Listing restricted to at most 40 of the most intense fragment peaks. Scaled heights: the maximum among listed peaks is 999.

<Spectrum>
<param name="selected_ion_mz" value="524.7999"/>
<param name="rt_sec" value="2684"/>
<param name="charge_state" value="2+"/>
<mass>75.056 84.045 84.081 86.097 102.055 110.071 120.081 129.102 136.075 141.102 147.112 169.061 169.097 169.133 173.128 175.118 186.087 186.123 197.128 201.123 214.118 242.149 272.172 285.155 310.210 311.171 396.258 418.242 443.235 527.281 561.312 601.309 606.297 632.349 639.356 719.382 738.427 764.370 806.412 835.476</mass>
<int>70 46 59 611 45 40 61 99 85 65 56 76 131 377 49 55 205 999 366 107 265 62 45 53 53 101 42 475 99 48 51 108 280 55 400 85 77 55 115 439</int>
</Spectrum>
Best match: NVPVIGGHAGK, 0.55
Identified fragments: {"a2": 186.123, "L/I immonium": 86.097, "y9++": 418.242, "y9": 835.476, "y7": 639.356, "int(VP-CO)": 169.133, "int(VP)": 197.128, "b2": 214.118, "b3": 311.171, "b10-NH3++": 443.235, "y1-H2O": 129.102, "y8": 738.427, "K-NH3 immonium": 84.081, "y1": 147.112, "int(PVI)": 310.210, "int(PVIGGH)": 561.312, "H immonium": 110.071}

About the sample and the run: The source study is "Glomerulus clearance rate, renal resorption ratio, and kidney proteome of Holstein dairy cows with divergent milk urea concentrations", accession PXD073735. The sample was prepared from Bos taurus. Recorded for this sample: strain: German Holstein; material: kidney cortex and medulla; medium: total mixed ration, 15% crude protein. Cleavage enzyme: trypsin. Spectra were acquired on Q Exactive HF.